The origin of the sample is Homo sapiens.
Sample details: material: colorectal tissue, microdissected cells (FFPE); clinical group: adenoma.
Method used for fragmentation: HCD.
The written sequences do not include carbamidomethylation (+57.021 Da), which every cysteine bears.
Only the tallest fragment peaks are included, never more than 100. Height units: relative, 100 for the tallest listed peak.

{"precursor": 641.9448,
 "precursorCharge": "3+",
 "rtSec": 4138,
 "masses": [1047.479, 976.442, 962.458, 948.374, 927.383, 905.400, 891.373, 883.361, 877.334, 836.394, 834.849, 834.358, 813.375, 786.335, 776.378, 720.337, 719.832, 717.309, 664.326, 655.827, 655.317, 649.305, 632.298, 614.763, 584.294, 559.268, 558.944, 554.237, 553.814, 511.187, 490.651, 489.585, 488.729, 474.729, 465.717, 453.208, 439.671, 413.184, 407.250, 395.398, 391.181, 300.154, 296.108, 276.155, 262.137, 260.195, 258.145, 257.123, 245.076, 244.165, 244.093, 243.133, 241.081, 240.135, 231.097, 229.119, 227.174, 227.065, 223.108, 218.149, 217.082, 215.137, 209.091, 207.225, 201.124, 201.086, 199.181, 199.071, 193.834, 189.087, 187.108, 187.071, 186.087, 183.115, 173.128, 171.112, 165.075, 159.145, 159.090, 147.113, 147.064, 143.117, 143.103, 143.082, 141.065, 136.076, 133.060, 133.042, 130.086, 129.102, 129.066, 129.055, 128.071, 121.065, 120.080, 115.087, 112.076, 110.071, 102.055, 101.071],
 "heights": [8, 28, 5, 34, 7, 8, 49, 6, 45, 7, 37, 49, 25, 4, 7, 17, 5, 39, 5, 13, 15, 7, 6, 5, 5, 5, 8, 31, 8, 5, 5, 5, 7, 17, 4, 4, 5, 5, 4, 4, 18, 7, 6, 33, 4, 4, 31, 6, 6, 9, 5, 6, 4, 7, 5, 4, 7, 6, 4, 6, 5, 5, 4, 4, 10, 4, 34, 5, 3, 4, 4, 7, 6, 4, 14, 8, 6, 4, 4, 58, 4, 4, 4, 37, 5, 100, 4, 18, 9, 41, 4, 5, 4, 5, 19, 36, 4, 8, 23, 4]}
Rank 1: AANPRESSYACYYDEK, probability 99%
Modified residues: only the fixed ones; Elemental formula: C82H118N22O30S; Calculated mass: 1922.8105 Da; Error: +1.1 ppm; Matched intensity: 60%; Cleavages seen: 10 of 15; Protein: Legumain (LGMN, Q99538); Organism: Homo sapiens; Observed mass: 1922.813 Da; Order not fixed by the main ion series: P4-S8
Labelled peaks:
mz,ion
136.076,Y immonium
147.113,y1
891.373,y14++
834.358,y13++
877.334,y6
129.102,y1-H2O
717.309,y5
143.082,b2
115.087,a2
948.374,y7
276.155,y2
258.145,y2-H2O
554.237,y4
976.442,b9
813.375,b8
102.055,E immonium
391.181,y3
133.042,C(cam) immonium
130.086,y1-NH3
1047.479,b10
488.729,b9++
245.076,internal-DE
257.123,b3
227.065,internal-DE-H2O
186.087,internal-AN
199.071,internal-ES-H2O
217.082,internal-ES
189.087,internal-ES-CO